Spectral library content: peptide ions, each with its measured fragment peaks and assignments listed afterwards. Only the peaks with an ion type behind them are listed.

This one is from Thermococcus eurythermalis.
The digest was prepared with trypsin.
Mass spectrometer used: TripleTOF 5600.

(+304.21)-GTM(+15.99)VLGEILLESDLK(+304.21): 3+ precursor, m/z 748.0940
215.14	188	internal EI-CO
243.14	150	internal EI
300.16	420	internal LGE
362.23	120	b1
445.27	180	b2-H2O
451.31	947	y1
463.28	287	b2
546.32	150	b3-CH4SO
564.40	902	y2
610.31	423	b3
645.39	189	b4-CH4SO
679.44	330	y3
681.39	151	a4
709.39	783	b4
766.45	453	y4
822.47	630	b5
877.48	188	y5-H2O
879.50	180	b6
895.52	308	y5
944.54	630	b7-CH4SO
1008.54	999	b7
1008.58	450	y6
1093.62	150	a8
1121.63	480	b8
1121.68	180	y7
1234.69	150	b9
Match confidence: very strong

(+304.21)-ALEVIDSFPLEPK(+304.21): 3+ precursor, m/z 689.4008
183.15	332	internal PL-CO
211.14	333	internal PL
305.21	190	tag ion
328.19	73	internal VID
340.18	145	internal PLE
376.25	308	b1
451.31	206	y1
489.33	228	b2
548.37	982	y2
618.37	999	b3
659.40	81	y3-H2O
677.41	122	y3
717.44	565	b4
790.50	92	y4
830.53	125	b5
887.55	280	y5
945.55	187	b6
1014.59	251	b7-H2O
1179.65	105	b8
Match confidence: very strong

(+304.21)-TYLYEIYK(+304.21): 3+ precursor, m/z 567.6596
102.05	36	Imm-E
136.07	999	Imm-Y
265.12	53	internal YE-CO
293.11	82	internal YE
305.21	97	tag ion
378.26	23	a1
406.26	259	b1
451.32	497	y1
541.33	154	a2
551.31	138	b2-H2O
569.32	657	b2
614.38	424	y2
654.41	197	a3
664.39	36	b3-H2O
682.40	680	b3
727.46	71	y3
817.47	67	a4
845.46	149	b4
856.51	36	y4
974.52	230	b5
Match confidence: very strong

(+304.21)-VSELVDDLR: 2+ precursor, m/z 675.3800
175.12	127	y1
271.17	44	y2-NH3
288.20	852	y2
376.28	38	a1
403.23	131	y3
404.28	200	b1
473.30	38	b2-H2O
491.30	34	b2
501.23	28	y4-NH3
602.35	32	b3-H2O
620.36	78	b3
730.40	61	y6
733.45	63	b4
859.46	40	y7
946.47	226	y8
947.54	79	b6
1062.57	177	b7
1349.76	999	parent
Match confidence: very strong